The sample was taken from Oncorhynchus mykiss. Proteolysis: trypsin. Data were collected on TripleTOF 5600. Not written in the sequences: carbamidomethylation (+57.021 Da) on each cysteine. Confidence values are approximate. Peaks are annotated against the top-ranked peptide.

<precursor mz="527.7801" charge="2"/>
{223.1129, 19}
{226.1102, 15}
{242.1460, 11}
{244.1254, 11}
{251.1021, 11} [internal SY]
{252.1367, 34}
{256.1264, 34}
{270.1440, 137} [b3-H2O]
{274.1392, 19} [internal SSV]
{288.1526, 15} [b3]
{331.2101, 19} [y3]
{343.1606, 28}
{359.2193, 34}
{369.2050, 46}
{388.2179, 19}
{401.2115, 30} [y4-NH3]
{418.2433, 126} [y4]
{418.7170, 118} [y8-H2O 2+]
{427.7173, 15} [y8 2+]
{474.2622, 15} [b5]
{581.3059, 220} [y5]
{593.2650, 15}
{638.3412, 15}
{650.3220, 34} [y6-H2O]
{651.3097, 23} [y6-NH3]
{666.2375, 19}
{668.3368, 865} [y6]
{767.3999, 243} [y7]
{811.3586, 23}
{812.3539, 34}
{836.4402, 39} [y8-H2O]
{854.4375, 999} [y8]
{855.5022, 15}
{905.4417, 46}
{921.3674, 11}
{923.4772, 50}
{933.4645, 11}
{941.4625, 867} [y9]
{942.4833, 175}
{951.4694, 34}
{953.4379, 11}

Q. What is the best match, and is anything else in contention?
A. ISSVSYSGVR (0.99)